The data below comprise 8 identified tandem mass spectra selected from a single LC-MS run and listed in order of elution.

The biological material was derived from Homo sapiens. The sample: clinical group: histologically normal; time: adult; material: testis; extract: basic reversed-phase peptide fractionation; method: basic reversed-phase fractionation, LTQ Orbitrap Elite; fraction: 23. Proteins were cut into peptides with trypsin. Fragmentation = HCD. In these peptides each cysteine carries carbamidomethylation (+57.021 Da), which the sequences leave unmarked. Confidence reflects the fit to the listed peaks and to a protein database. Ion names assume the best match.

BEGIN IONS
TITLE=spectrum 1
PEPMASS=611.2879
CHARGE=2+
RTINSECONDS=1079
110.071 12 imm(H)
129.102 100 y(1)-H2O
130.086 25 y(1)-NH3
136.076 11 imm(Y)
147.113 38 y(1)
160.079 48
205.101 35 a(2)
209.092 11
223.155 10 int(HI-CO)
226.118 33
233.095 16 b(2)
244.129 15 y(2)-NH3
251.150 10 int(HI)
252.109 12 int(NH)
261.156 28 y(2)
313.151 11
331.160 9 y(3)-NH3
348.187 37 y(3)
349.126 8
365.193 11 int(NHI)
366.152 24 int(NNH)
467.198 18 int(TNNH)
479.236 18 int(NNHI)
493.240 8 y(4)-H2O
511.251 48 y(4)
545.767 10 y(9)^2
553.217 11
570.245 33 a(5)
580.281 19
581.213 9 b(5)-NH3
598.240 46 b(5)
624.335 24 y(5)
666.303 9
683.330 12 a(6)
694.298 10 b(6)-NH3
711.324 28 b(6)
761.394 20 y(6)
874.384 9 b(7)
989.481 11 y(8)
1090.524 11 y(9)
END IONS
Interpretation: MTNNHIYSNK
Estimated confidence: confident, 99%
Runners-up: nothing close

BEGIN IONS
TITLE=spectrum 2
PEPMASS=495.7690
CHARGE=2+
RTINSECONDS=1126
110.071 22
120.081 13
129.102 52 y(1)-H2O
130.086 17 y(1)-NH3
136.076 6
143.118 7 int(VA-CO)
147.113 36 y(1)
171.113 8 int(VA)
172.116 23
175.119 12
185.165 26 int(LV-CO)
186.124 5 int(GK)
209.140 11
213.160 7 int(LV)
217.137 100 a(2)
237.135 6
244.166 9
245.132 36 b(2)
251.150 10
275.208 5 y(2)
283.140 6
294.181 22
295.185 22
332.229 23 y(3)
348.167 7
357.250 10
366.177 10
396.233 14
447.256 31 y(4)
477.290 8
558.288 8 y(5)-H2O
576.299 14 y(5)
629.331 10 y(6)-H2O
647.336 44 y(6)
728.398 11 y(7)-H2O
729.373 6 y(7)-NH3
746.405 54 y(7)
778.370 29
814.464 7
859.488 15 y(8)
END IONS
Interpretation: MLVAEN[Deamidated]GKK
Estimated confidence: confident, 99%
Runners-up: nothing close

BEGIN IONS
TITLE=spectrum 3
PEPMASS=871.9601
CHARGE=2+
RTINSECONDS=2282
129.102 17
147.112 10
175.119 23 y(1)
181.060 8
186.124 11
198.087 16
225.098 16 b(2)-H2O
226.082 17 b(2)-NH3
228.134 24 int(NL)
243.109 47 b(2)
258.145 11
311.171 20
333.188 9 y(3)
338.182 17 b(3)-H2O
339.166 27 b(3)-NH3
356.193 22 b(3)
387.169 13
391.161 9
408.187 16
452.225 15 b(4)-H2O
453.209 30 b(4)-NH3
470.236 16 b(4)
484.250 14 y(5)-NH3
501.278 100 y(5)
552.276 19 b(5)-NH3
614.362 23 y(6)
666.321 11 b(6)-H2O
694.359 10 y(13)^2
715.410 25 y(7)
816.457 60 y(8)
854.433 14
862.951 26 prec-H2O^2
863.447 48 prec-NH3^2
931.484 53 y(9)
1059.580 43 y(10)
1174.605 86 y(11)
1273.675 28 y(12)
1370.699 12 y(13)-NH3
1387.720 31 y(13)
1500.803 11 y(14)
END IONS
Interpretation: QNLNVDKDTTLPASAR
Estimated confidence: confident, 99%
Runners-up: nothing close

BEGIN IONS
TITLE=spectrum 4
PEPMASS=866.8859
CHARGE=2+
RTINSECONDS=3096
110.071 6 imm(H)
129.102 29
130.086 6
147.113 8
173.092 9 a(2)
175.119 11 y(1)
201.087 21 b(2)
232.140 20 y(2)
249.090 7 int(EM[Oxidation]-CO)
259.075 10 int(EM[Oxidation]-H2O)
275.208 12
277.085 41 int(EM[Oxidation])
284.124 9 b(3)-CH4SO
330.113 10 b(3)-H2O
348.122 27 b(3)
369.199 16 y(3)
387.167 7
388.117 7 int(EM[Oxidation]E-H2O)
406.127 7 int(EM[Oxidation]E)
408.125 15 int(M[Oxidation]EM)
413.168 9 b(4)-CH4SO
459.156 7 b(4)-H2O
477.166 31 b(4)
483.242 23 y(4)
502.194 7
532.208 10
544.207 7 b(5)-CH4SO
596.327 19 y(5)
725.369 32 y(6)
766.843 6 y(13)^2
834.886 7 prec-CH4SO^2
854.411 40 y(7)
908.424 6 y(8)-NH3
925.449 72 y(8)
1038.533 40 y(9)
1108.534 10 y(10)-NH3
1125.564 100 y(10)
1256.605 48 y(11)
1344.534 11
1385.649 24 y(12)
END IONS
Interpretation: AEM[Oxidation]EMSLAEELNHGR
Estimated confidence: confident, 99%
Runners-up: nothing close

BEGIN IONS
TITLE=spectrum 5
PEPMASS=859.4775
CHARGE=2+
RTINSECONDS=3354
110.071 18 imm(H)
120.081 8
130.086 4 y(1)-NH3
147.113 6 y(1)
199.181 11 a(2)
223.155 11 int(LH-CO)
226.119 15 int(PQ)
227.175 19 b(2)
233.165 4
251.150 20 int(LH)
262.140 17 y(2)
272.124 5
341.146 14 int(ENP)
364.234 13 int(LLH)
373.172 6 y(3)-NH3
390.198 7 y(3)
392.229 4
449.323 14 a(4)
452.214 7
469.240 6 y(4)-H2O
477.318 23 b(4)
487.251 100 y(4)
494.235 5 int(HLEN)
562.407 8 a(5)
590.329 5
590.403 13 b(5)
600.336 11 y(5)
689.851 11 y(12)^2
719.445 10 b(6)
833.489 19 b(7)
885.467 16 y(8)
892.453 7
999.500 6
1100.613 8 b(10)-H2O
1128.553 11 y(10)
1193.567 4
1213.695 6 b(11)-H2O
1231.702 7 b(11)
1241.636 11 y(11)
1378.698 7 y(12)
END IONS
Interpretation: ILLHLENPSTLPQDK
Estimated confidence: confident, 99%
Runners-up: nothing close

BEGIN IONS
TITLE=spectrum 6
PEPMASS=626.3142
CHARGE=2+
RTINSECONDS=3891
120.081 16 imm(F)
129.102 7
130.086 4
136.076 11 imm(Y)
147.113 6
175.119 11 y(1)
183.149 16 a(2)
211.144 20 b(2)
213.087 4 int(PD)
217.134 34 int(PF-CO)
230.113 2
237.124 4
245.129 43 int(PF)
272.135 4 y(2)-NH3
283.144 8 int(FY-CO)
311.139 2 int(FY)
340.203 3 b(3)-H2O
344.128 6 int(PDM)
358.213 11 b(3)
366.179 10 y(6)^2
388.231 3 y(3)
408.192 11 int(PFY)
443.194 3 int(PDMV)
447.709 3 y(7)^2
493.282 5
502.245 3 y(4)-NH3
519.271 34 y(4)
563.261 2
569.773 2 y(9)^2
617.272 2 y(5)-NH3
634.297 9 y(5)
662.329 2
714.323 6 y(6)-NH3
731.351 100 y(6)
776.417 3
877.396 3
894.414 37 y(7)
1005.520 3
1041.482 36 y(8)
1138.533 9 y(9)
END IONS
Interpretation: LPFYPDMVNR
Estimated confidence: confident, 99%
Runners-up: nothing close

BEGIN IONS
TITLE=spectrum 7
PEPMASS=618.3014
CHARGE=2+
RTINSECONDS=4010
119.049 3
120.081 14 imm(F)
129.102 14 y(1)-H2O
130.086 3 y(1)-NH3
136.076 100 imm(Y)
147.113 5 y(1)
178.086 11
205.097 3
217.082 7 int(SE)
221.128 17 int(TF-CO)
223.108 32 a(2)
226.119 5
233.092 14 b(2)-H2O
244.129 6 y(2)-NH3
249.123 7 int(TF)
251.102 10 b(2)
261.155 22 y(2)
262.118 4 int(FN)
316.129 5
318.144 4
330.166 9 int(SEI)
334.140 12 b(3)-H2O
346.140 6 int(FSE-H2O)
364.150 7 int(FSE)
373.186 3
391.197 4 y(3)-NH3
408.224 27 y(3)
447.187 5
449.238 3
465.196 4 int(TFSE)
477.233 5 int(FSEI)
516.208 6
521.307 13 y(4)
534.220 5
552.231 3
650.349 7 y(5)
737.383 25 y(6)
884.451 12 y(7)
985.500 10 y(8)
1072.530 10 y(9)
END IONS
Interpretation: YSTFSEIFNK
Estimated confidence: confident, 99%
Runners-up: nothing close

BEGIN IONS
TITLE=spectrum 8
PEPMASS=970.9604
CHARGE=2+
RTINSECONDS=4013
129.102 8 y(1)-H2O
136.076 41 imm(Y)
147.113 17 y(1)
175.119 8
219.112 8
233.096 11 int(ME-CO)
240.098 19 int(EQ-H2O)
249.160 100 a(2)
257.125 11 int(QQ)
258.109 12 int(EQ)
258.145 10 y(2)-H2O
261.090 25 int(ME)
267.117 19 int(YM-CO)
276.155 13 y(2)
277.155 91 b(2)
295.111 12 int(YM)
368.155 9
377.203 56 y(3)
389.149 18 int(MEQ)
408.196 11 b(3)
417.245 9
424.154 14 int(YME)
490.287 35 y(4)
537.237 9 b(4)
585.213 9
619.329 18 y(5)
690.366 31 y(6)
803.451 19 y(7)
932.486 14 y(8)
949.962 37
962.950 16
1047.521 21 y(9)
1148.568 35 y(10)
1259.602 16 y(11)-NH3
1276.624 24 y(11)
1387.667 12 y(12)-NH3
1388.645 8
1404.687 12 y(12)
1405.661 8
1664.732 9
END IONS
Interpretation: IYMEQQTDELAEITEK
Estimated confidence: confident, 99%
Runners-up: nothing close